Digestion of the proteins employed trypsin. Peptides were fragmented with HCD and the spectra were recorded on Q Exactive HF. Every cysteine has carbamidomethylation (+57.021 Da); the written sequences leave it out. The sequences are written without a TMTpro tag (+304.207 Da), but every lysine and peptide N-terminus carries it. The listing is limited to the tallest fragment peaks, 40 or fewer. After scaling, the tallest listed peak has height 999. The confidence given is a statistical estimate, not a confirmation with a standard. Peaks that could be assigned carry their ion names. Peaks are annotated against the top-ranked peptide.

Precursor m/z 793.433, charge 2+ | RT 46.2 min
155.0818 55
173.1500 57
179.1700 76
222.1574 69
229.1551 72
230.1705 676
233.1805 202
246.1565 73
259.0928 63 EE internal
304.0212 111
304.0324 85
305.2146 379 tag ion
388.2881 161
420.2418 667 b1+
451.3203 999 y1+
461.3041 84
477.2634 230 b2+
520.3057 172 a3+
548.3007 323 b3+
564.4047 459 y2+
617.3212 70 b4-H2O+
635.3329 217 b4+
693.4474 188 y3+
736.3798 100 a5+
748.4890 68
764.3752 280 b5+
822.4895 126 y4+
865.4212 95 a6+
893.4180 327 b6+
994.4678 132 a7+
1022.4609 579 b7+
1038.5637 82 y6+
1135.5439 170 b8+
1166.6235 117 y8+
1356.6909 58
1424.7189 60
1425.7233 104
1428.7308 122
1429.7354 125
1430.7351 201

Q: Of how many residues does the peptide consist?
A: Residues: 9.

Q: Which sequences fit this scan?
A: DGASEEEIK
Probability correct: 99%